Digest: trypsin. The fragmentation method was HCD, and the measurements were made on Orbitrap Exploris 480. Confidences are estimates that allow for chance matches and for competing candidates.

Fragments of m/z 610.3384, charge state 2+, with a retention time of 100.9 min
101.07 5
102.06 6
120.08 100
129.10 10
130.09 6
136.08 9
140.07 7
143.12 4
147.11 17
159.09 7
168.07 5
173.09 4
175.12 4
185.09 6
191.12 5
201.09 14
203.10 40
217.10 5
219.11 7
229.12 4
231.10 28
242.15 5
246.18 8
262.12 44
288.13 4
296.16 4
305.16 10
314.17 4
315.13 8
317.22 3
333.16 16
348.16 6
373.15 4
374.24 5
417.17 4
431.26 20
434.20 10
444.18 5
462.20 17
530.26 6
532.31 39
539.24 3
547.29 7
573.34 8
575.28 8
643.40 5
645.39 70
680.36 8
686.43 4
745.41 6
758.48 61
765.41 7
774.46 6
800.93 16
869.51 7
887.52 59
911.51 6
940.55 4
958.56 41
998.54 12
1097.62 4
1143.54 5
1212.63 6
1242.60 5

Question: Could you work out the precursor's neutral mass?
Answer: Multiplying (m/z − 1.00728) by 2 gives a neutral mass of 1218.662 Da.

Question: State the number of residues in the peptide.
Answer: The peptide has 13 residues.

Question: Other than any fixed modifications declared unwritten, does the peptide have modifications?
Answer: No, none to report.

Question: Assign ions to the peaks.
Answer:
102.06 → imm(E)
120.08 → imm(F)
129.10 → y1-H2O
130.09 → y1-NH3
147.11 → y1
173.09 → int. AE-CO
191.12 → int. FA-CO
201.09 → int. AE
219.11 → int. FA
262.12 → b3
296.16 → int. AEI-H2O
305.16 → a4
314.17 → int. AEI
317.22 → y3
333.16 → b4
348.16 → int. FAE
374.24 → y4
431.26 → y5
434.20 → a5
444.18 → b5-H2O
462.20 → b5
532.31 → y6
547.29 → a6
575.28 → b6
645.39 → y7
758.48 → y8
869.51 → y9-H2O
887.52 → y9
940.55 → y10-H2O
958.56 → y10

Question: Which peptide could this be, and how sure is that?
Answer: GGFAEILTGGGLK
Assignment confidence: near certain, 99%
Other contenders: nothing close
Probably co-isolated: TEAGLFDVSHMGQVIVK (3+, m/z 610.99): b2 231.10, y2 246.18, y7 774.46, y8 911.51, y9 998.54, y11 1212.63